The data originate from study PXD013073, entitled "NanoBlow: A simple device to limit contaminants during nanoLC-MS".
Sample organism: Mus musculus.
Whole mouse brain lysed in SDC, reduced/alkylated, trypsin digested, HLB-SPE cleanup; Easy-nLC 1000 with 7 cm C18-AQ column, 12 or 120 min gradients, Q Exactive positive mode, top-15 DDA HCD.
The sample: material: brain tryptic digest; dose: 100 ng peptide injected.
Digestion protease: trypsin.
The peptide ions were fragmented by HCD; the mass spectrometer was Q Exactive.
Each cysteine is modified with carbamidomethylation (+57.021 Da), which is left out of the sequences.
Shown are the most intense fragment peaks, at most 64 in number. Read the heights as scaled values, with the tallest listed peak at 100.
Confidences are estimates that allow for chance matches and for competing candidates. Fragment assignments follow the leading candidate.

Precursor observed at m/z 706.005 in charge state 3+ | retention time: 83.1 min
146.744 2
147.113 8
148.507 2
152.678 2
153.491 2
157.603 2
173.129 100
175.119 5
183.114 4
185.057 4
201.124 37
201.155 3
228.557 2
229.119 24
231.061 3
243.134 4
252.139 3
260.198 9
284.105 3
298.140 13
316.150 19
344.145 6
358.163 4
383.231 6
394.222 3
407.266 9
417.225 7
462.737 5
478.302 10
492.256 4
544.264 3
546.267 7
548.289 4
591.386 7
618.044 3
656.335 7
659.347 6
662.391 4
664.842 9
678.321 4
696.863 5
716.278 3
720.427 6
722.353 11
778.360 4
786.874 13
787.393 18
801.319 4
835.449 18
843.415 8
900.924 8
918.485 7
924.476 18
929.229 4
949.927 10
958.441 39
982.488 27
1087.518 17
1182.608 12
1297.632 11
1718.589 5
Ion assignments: y1 +R = 175.119, y3 +QN = 417.225, y4 +E = 546.267, y5 +L = 659.347, y6 +Q = 787.393, y7 +H = 924.476, y7^2 = 462.737, y8 +Y = 1087.518, y10^2 +QL = 664.842, y11^2 +D = 722.353, y12^2 +E = 786.874, y13^2 +L = 843.415, y14^2 +D = 900.924, y15^2 +D = 958.441, b2 +SI = 201.124, b3 +D = 316.150, b5 +DL = 544.264, y9-18 = 1182.608, y10-17^2 = 656.335, y12-17^2 = 778.360, y15-17^2 = 949.927, b2-18 = 183.114, b3-18 = 298.140, a2 = 173.129, int(ID) = 229.119, int(DD) = 231.061, int(LE) = 243.134, int(IDD) = 344.145, int(DLE) = 358.163
Rank 1: SIDDLEDQLYHQLEQNR
Chance of being right: 99%
Alternatives: nothing close
PTMs: none
Matched intensity: 69%
Bonds covered: 13 of 16
Source protein: Tropomyosin 1, alpha (Tpm1, E9Q452)
Residues: 252-268
Protein's organism: Mus musculus
Neutral mass: 2114.993 Da